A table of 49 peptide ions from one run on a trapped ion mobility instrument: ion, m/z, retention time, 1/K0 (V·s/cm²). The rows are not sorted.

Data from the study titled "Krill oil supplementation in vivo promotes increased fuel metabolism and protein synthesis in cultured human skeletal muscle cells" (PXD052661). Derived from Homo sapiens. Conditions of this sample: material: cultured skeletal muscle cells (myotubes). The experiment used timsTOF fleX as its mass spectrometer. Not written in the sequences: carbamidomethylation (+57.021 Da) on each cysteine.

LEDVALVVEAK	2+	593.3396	28.8	0.858
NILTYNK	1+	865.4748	14.3	1.227
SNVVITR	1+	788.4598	9.8	1.170
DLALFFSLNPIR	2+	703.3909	58.4	0.890
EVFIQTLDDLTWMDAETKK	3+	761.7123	49.3	0.898
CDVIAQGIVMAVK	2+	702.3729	35.3	0.899
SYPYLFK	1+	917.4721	44.1	1.268
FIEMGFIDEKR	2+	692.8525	29.2	0.942
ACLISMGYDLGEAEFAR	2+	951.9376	44.2	1.028
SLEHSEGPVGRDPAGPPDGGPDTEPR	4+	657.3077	14.7	0.884
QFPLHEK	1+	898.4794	9.7	1.252
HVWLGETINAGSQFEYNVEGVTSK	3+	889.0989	37.6	0.927
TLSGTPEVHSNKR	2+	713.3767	7.3	0.904
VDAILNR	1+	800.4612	14.1	1.189
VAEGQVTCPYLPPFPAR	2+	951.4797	35.7	1.017
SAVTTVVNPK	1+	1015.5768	13.2	1.275
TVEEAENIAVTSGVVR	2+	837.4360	26.6	0.961
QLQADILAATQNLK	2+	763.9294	35.4	1.003
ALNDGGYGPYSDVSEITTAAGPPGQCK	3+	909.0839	33.6	0.961
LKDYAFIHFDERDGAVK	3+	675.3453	24.3	0.858
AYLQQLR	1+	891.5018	16.1	1.259
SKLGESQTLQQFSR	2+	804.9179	17.1	0.951
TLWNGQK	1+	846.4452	12.9	1.215
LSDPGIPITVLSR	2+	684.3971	37.6	0.897
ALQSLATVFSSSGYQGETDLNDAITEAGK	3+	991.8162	48.8	0.972
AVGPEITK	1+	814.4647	11.2	1.194
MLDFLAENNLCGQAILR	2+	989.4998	48.3	1.047
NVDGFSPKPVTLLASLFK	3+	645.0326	53.9	0.859
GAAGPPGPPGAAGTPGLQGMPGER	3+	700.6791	26.5	0.864
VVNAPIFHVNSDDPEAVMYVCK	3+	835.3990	36.8	0.934
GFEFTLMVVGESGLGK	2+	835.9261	51.9	0.967
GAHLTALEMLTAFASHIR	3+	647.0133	52.6	0.859
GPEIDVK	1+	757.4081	11.8	1.144
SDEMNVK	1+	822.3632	7.5	1.185
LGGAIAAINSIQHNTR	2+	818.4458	23.9	1.014
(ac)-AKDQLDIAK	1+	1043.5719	31.4	1.274
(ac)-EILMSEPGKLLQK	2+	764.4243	37.2	0.941
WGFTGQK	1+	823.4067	16.5	1.198
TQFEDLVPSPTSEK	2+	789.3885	29.4	0.932
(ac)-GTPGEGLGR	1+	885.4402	14.9	1.219
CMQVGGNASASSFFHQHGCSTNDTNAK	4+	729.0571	19.1	0.866
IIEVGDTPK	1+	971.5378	15.7	1.265
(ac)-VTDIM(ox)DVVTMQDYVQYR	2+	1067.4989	48.4	1.112
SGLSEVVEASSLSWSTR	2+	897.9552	39.0	0.985
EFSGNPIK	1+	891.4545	13.6	1.212
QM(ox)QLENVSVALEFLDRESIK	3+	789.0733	46.5	0.942
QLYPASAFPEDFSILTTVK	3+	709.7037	53.8	0.884
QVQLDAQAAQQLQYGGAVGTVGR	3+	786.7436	31.4	0.959
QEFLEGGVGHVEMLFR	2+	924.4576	48.4	1.000